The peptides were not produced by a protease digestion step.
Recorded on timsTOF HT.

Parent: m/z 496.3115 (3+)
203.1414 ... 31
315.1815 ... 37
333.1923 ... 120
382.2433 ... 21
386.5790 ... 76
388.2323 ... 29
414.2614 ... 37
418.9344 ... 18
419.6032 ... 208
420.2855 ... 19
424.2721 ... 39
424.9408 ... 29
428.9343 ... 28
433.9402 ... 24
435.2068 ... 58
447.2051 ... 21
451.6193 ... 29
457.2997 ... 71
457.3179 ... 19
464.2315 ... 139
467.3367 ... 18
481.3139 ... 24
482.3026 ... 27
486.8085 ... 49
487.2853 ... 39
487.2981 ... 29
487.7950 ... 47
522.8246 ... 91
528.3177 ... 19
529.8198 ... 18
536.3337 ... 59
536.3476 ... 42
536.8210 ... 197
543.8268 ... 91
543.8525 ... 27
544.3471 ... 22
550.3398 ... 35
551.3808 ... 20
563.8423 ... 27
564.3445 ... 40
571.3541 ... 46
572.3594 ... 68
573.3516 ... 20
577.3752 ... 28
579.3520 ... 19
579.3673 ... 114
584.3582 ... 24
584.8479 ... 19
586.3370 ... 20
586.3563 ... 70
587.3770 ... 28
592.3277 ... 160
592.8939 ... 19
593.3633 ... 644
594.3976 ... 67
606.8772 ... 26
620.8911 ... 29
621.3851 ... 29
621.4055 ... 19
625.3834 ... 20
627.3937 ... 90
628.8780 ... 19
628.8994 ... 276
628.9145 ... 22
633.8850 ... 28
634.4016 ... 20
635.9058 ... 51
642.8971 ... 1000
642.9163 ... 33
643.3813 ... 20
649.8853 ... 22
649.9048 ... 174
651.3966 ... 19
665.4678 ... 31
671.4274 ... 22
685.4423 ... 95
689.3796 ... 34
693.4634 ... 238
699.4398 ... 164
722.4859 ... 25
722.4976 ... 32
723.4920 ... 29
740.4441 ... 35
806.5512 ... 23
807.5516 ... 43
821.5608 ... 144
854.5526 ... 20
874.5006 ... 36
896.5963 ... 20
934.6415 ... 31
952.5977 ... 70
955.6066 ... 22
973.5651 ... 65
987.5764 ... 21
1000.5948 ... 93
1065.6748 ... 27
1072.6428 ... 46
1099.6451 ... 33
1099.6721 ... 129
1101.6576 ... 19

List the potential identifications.
GKFMKPGKVVLVLA
Confidence: 0.99

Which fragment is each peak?
m/z 203.1414: y2
m/z 315.1815: b3-18
m/z 333.1923: b3
m/z 382.2433: internal-PGKV
m/z 447.2051: b4-17
m/z 464.2315: b4
m/z 481.3139: internal-PGKVV
m/z 487.2853: b9^2
m/z 536.8210: b10^2
m/z 584.3582: b11-18^2
m/z 584.8479: b11-17^2
m/z 592.3277: b5
m/z 593.3633: b11^2
m/z 594.3976: internal-PGKVVL
m/z 642.8971: b12^2
m/z 689.3796: b6
m/z 699.4398: b13^2
m/z 874.5006: b8
m/z 973.5651: b9
m/z 1072.6428: b10